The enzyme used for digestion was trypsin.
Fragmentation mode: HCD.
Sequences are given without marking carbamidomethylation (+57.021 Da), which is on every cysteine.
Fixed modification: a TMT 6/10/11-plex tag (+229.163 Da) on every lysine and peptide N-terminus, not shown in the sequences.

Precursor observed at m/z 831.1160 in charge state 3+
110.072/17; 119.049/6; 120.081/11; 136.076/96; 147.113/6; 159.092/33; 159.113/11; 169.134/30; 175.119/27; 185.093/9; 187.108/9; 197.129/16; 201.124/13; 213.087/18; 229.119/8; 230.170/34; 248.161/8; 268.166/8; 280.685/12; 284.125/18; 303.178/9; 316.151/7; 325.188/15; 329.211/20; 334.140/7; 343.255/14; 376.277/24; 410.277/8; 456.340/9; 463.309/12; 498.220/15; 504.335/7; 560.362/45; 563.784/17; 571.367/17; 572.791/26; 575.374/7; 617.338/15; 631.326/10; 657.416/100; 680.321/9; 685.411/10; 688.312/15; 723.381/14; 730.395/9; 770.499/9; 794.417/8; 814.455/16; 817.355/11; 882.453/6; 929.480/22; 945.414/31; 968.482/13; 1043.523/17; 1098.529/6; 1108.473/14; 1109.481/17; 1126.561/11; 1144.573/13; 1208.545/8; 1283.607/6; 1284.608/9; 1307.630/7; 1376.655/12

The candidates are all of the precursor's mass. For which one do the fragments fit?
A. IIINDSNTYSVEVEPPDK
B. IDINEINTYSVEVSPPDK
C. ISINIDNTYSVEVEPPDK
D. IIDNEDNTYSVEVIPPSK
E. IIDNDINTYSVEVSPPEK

Answer: D (IIDNEDNTYSVEVIPPSK).

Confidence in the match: 99%
Peak identities: 136.08 = imm. Y | 159.11 = int. SV-CO | 185.09 = int. PS | 187.11 = int. SV | 201.12 = int. ID-CO | 229.12 = int. ID | 230.17 = tag ion | 280.69 = y3(2+) | 316.15 = int. SVE | 329.21 = y4(2+) | 343.26 = b1 | 376.28 = y1 | 456.34 = b2 | 463.31 = y2 | 560.36 = y3 | 571.37 = b3 | 657.42 = y4 | 685.41 = b4 | 770.50 = y5 | 814.46 = b5 | 929.48 = b6 | 1043.52 = b7 | 1126.56 = b8-H2O | 1144.57 = b8 | 1307.63 = b9 | 1376.66 = b10-H2O